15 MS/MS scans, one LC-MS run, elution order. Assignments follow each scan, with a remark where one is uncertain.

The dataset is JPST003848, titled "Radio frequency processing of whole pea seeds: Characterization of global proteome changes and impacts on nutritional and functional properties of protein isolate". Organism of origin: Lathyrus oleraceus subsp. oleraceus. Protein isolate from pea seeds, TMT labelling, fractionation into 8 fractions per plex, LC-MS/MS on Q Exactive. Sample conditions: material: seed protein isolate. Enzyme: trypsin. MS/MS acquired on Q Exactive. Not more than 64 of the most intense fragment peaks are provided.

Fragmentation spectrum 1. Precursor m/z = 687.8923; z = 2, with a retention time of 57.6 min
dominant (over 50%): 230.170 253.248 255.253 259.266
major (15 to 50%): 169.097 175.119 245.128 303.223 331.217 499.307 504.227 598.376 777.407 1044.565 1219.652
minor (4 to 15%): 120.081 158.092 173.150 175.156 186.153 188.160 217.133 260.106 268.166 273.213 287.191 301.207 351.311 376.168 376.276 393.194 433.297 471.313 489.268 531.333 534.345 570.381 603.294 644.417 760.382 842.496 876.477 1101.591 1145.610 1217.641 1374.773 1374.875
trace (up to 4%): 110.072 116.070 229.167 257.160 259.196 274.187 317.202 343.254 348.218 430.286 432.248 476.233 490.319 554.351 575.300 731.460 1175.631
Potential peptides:
1) (+229.16)-APTVPFMQVR, probability 0.75
Precursor neutral mass: 1373.770 Da
Assignments:
175.12  y1
274.19  y2
777.41  y6
876.48  y7
489.27  y8++
301.21  b1
499.31  b3
598.38  b4
842.50  b6
1101.59  b8
158.09  y1-NH3
257.16  y2-NH3
760.38  y6-NH3
273.21  a1
471.31  a3
570.38  a4
1374.77  prec
120.08  imm(F)
230.17  cleaved tag

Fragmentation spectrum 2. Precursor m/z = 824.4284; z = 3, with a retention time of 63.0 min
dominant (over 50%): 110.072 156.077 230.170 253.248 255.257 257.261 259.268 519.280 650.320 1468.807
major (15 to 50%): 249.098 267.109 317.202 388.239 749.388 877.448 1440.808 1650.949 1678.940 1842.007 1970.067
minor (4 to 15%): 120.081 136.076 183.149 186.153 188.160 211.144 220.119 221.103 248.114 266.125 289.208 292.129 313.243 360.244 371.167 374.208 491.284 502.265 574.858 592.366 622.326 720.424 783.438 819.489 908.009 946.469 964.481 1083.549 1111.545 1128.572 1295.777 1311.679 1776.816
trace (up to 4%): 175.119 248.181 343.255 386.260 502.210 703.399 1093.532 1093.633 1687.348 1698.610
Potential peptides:
1) (+229.16)-SAMMVQSFK(+229.16)PIYQMSQH, probability 0.99
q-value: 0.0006; Protein match: Oil body-associated protein 2A (KIW84_015179, A0A9D5BQ22); Precursor neutral mass: 2470.263 Da; Specificity: one end was not made by the enzyme
Assignments:
156.08  y1
371.17  y3
502.21  y4
317.20  b1
388.24  b2
519.28  b3
650.32  b4
749.39  b5
877.45  b6
964.48  b7
1111.55  b8
1468.81  b9
783.44  b10++
1678.94  b11
1842.01  b12
1970.07  b13
266.13  y2-H2O
267.11  y2-NH3
946.47  b7-H2O
1093.53  b8-H2O
289.21  a1
360.24  a2
491.28  a3
622.33  a4
1083.55  a8
1440.81  a9
1650.95  a11
183.15  PI-CO internal
211.14  PI internal
292.13  YQ internal
374.21  PIY internal
502.27  PIYQ internal
592.37  SFK(+229.16) internal
720.42  QSFK(+229.16) internal
110.07  imm(H)
120.08  imm(F)
136.08  imm(Y)
230.17  cleaved tag

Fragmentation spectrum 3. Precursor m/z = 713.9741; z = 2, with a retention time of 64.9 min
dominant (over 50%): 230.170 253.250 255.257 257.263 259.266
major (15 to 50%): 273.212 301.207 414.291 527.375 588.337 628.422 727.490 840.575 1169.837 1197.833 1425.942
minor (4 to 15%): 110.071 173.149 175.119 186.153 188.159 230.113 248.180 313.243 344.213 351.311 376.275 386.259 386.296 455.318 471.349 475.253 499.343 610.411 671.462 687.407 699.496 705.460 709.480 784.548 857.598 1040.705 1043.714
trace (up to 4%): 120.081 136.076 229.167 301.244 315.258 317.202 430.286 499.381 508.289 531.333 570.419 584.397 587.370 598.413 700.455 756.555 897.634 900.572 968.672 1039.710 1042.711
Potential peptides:
1) (+229.16)-AILTVLK(+229.16)PN, probability 0.99
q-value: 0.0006; Precursor neutral mass: 1425.934 Da; Specificity: one end was not made by the enzyme
Assignments:
230.11  y2
587.37  y3
700.46  y4
900.57  y6
301.21  b1
414.29  b2
527.38  b3
628.42  b4
727.49  b5
840.58  b6
1197.83  b7
610.41  b4-H2O
709.48  b5-H2O
273.21  a1
386.30  a2
499.38  a3
699.50  a5
1169.84  a7
705.46  prec-NH3++
570.42  VLK(+229.16) internal
671.46  TVLK(+229.16) internal
230.17  cleaved tag

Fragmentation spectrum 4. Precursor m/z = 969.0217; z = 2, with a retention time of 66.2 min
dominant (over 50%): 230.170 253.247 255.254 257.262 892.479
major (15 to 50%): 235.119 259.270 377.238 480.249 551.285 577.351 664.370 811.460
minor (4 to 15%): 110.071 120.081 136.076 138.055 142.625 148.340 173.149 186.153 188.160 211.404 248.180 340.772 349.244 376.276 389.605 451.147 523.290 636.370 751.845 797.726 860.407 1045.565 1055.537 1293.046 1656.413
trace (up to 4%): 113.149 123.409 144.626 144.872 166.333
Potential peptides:
1) [+229.1629]-FCALIDYAPHSNK[+229.1629], probability 0.90
Precursor neutral mass: 1936.029 Da
Assignments:
376.28  y1
577.35  y3
811.46  y5
1045.57  y7
523.29  y7++
377.24  b1
480.25  b2
551.29  b3
664.37  b4
892.48  b6
1055.54  b7
349.24  a1
636.37  a4
110.07  imm(H)
120.08  imm(F)
136.08  imm(Y)
230.17  cleaved tag

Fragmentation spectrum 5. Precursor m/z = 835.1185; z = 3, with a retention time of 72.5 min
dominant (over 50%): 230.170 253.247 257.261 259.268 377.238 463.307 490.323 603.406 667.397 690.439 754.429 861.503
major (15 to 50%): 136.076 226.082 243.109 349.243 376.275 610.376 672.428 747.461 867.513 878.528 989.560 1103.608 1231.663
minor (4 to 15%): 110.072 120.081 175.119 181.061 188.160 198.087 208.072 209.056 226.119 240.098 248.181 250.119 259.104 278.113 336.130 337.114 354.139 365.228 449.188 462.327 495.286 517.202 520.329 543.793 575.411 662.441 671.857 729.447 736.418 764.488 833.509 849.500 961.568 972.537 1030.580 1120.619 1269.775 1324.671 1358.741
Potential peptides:
1) (+229.16)-FLLSGNQNQQNYLSGFSK(+229.16), probability 0.99
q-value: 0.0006; Precursor neutral mass: 2502.334 Da; Specificity: one end was not made by the enzyme
Assignments:
376.28  y1
463.31  y2
610.38  y3
667.40  y4
754.43  y5
867.51  y6
1030.58  y7
377.24  b1
490.32  b2
603.41  b3
690.44  b4
747.46  b5
861.50  b6
989.56  b7
1103.61  b8
1231.66  b9
736.42  y5-H2O
849.50  y6-H2O
672.43  b4-H2O
729.45  b5-H2O
972.54  b7-NH3
349.24  a1
462.33  a2
575.41  a3
662.44  a4
833.51  a6
961.57  a7
243.11  NQ internal
250.12  NY-CO internal
259.10  SGN internal
278.11  NY internal
120.08  imm(F)
136.08  imm(Y)
230.17  cleaved tag

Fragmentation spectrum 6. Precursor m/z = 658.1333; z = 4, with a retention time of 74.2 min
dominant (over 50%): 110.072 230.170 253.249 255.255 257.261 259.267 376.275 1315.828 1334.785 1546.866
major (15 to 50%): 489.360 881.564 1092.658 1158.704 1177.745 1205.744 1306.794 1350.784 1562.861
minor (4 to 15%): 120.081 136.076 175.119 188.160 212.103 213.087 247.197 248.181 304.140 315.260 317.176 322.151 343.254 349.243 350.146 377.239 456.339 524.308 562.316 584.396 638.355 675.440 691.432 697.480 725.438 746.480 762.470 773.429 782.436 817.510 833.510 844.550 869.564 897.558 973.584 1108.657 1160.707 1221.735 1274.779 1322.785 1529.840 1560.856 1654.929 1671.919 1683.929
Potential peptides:
1) (+229.16)-FFK(+229.16)PNLEPDHLAAW(+15.99)LK(+229.16), probability 0.55
2) (+229.16)-FFK(+229.16)PNLEPDH(+15.99)LAAWLK(+229.16), probability 0.05
3) (+229.16)-FFK(+229.16)PNLEP(+15.99)DHLAAWLK(+229.16), probability 0.05
The doubt is over which residue is modified.
Precursor neutral mass: 2628.504 Da
Assignments (first sequence):
376.28  y1
489.36  y2
691.43  y3
762.47  y4
833.51  y5
377.24  b1
524.31  b2
881.56  b3
1092.66  b5
1205.74  b6
1334.79  b7
1546.87  b9
1683.93  b10
1529.84  b9-NH3
349.24  a1
1177.75  a6
1306.79  a7
350.15  PDH internal
110.07  imm(H)
120.08  imm(F)
230.17  cleaved tag

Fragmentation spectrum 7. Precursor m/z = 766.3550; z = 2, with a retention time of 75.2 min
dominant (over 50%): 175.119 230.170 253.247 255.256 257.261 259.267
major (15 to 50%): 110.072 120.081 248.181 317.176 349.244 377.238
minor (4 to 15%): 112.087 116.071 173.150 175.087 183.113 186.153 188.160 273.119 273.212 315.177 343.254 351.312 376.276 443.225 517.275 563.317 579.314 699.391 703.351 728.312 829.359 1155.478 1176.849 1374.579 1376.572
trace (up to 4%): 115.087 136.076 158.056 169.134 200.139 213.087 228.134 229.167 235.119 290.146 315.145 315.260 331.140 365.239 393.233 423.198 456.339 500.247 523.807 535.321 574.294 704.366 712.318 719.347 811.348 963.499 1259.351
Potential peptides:
1) [+229.1629]-FW[+15.9949]C[+45.9877]TWQVDR, probability 0.40
Precursor neutral mass: 1530.695 Da
Assignments:
175.12  y1
290.15  y2
517.28  y4
703.35  y5
1155.48  y8
377.24  b1
579.31  b2
728.31  b3
829.36  b4
273.12  y2-NH3
500.25  y4-NH3
811.35  b4-H2O
349.24  a1
112.09  imm(R-NH3)
120.08  imm(F)
230.17  cleaved tag

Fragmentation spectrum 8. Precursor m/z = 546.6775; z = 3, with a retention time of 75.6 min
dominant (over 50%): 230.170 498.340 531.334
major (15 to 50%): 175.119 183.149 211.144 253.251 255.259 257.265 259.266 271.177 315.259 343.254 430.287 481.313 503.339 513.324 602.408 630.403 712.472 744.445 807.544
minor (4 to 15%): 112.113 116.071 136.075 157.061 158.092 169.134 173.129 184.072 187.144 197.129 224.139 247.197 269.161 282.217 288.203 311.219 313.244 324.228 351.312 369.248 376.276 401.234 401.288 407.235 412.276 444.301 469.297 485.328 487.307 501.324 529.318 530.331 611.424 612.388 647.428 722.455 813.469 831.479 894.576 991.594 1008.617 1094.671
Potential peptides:
1) (+229.16)-ISTVNS(-18.01)LTLPILR, probability 0.45
2) (+229.16)-ISTVNSLT(-18.01)LPILR, probability 0.15
The doubt is over which residue is modified.
Precursor neutral mass: 1637.011 Da
Assignments (first sequence):
175.12  y1
288.20  y2
401.29  y3
498.34  y4
611.42  y5
712.47  y6
894.58  y8
1008.62  y9
343.25  b1
430.29  b2
531.33  b3
630.40  b4
744.45  b5
813.47  b6
158.09  y1-NH3
271.18  y2-NH3
481.31  y4-NH3
807.54  y7-H2O
991.59  y9-NH3
412.28  b2-H2O
513.32  b3-H2O
612.39  b4-H2O
315.26  a1
503.34  a3
602.41  a4
183.15  LP-CO internal
184.07  NS(-18.01) internal
211.14  LP internal
324.23  LPI internal
230.17  cleaved tag

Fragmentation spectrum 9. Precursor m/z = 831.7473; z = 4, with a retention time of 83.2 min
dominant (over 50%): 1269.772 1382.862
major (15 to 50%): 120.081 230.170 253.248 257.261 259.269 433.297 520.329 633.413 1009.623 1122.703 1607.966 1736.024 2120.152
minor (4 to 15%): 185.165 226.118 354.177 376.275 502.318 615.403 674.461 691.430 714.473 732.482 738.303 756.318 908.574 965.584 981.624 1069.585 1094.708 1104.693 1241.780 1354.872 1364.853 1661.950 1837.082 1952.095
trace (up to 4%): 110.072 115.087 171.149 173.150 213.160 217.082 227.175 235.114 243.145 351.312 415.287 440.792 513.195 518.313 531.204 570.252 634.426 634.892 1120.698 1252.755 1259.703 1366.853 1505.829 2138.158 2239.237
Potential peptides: no reliable match
Precursor neutral mass: 3322.960 Da

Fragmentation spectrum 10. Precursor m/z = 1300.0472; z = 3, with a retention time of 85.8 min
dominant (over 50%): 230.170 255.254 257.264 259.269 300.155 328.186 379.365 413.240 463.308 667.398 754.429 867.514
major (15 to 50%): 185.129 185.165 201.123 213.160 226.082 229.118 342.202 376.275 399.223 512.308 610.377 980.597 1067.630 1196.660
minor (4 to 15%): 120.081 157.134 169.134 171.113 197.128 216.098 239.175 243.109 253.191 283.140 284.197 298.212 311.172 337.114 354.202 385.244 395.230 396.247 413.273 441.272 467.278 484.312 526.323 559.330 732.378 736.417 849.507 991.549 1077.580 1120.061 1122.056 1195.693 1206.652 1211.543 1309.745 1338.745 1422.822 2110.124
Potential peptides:
1) VLDLAIPVNRPGQIQSFLLSGNQNQQSILSGFSK(+229.16), probability 0.45
2) VLDLAIPVNRPGQLQSFLLSGNQNQQSILSGFSK(+229.16), probability 0.45
I/L variants: identical fragment masses.
Precursor neutral mass: 3897.120 Da
Assignments (first sequence):
376.28  y1
463.31  y2
610.38  y3
667.40  y4
754.43  y5
867.51  y6
980.60  y7
1067.63  y8
1195.69  y9
213.16  b2
328.19  b3
441.27  b4
512.31  b5
736.42  y5-H2O
849.51  y6-H2O
185.17  a2
413.27  a4
484.31  a5
283.14  PGQ internal
298.21  LAI internal
300.16  DLA internal
311.17  PVN internal
342.20  LDL internal
413.24  LDLA internal
120.08  imm(F)
230.17  cleaved tag

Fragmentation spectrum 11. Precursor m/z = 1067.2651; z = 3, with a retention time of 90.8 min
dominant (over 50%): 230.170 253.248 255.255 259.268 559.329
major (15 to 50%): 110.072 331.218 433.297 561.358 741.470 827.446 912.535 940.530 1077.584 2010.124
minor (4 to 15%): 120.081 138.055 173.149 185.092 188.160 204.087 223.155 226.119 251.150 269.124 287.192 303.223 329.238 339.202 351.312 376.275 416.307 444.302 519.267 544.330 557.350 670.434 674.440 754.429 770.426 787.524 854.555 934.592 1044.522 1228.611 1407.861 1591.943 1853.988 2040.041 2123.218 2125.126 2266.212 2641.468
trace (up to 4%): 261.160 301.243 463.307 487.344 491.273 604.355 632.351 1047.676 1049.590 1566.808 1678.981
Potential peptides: no peptide assigned
Precursor neutral mass: 3198.773 Da

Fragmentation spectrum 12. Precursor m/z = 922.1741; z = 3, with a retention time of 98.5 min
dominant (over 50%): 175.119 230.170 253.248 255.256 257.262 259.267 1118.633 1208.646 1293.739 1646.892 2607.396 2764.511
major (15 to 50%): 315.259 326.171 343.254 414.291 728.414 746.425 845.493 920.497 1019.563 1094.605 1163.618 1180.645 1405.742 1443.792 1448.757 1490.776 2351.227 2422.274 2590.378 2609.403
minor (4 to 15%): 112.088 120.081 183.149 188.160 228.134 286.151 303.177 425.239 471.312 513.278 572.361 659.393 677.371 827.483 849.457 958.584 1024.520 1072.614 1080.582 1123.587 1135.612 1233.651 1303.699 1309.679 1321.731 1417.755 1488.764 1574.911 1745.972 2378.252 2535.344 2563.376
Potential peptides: not identified
Precursor neutral mass: 2763.500 Da

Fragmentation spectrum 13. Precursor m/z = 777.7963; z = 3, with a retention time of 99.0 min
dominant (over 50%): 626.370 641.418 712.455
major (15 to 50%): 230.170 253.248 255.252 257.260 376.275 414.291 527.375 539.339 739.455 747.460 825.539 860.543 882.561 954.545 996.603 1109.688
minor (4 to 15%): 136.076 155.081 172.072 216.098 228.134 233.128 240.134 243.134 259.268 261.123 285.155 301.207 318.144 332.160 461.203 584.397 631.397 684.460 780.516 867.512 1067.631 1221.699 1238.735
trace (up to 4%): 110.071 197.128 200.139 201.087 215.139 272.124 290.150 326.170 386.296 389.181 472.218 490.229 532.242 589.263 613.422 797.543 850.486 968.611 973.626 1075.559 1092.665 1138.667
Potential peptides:
1) (+229.16)-VIAAYLLAVLGGN(+0.98)NTPSAK(+229.16), probability 0.30
2) (+229.16)-VIAAYLLAVLGGNN(+0.98)TPSAK(+229.16), probability 0.30
The doubt is over which residue is modified.
Precursor neutral mass: 2330.367 Da
Assignments (first sequence):
376.28  y1
631.40  y4
1075.56  y9
584.40  b4
747.46  b5
860.54  b6
973.63  b7
136.08  imm(Y)
230.17  cleaved tag

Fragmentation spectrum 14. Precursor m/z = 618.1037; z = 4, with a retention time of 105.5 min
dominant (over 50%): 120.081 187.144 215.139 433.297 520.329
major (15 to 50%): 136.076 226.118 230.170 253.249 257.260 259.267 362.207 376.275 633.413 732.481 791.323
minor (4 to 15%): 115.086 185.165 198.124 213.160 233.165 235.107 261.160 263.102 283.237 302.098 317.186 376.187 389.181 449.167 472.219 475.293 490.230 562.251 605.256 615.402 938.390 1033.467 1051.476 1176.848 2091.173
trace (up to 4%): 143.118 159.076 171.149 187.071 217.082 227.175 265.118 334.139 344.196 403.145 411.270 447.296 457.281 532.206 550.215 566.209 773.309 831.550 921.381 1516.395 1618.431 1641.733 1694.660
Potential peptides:
1) TLFLPQYTDADFILVVLSGK(+229.16), probability 0.45
2) TIFLPQYTDADFILVVLSGK(+229.16), probability 0.45
I/L variants: identical fragment masses.
Precursor neutral mass: 2468.386 Da
Assignments (first sequence):
376.28  y1
433.30  y2
520.33  y3
633.41  y4
732.48  y5
831.55  y6
215.14  b2
362.21  b3
475.29  b4
615.40  y4-H2O
2091.17  y17-NH3
344.20  b3-H2O
457.28  b4-H2O
187.14  a2
447.30  a4
159.08  DA-CO internal
185.17  LV-CO internal
187.07  DA internal
198.12  PQ-CO internal
213.16  LV internal
217.08  TD internal
226.12  PQ internal
227.18  IL internal
233.17  LF-CO internal
235.11  DF-CO internal
261.16  LF internal
263.10  DF internal
265.12  YT internal
302.10  DAD internal
334.14  ADF internal
376.19  DFI internal
389.18  PQY internal
403.15  TDAD internal
449.17  DADF internal
490.23  PQYT internal
605.26  PQYTD internal
120.08  imm(F)
136.08  imm(Y)
230.17  cleaved tag

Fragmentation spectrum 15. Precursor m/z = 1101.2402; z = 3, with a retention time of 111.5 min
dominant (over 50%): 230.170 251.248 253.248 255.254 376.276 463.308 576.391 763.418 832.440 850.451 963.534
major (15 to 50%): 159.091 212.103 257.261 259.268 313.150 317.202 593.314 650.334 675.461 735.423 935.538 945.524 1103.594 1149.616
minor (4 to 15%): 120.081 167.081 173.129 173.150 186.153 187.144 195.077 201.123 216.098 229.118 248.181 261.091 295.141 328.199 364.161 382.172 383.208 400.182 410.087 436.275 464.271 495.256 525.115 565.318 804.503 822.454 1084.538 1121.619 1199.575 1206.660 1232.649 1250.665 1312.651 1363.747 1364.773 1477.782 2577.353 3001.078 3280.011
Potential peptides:
1) [+229.1629]-SFEGLSLWTLNPNTSLLDC[+45.9877]MEVLSK[+229.1629], probability 0.90
Protein match: CBS domain-containing protein (KIW84_058323, A0A9D4X4N2); Precursor neutral mass: 3300.699 Da
Assignments:
376.28  y1
463.31  y2
576.39  y3
675.46  y4
804.50  y5
935.54  y6
1084.54  y7
1199.58  y8
1312.65  y9
317.20  b1
464.27  b2
593.31  b3
650.33  b4
763.42  b5
850.45  b6
963.53  b7
1149.62  b8
1250.67  b9
1363.75  b10
1477.78  b11
832.44  b6-H2O
945.52  b7-H2O
1232.65  b9-H2O
436.28  a2
565.32  a3
735.42  a5
822.45  a6
1121.62  a8
173.13  LS-CO internal
201.12  LS internal
212.10  NP internal
216.10  NT internal
229.12  LD internal
261.09  ME internal
295.14  PNT-H2O internal
313.15  PNT internal
400.18  PNTS internal
410.09  C[+45.9877]ME internal
525.12  DC[+45.9877]ME internal
120.08  imm(F)
159.09  imm(W)
230.17  cleaved tag